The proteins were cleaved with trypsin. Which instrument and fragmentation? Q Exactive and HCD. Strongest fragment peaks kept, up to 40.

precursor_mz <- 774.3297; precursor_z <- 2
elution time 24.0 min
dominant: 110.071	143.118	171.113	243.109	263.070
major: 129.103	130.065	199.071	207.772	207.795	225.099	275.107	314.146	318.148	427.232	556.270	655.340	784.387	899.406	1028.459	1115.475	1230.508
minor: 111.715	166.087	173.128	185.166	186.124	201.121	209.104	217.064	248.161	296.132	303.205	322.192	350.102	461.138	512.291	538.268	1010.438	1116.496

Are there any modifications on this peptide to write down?
Reportable modification: yes; oxidation on M3.

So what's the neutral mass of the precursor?
That works out to 1546.645 Da: (m/z − 1.00728) × 2.

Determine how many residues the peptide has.
The peptide has 14 residues.

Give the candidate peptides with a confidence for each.
AVM(ox)DSEDEVELAHS
Confidence: 99%
Alternative assignments: n/a

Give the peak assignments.
ion	m/z
imm(H)	110.071
a2	143.118
b2	171.113
internal AH	209.104
y2-H2O	225.099
y2	243.109
internal M(ox)D	263.070
y3-H2O	296.132
y3	314.146
b3	318.148
internal M(ox)DS	350.102
y4	427.232
y5-H2O	538.268
y5	556.270
y6	655.340
y7	784.387
y8	899.406
y9-H2O	1010.438
y9	1028.459
y10	1115.475
y11	1230.508

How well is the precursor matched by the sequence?
Calculated m/z: 774.3301; error: -0.6 ppm.

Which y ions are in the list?
y2, y3, y4, y5, y6, y7, y8, y9, y10 and y11.

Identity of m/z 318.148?
What appears at m/z 318.148 is b3, namely the first 3 residues (AVM), charge 1+.

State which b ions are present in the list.
b2 and b3.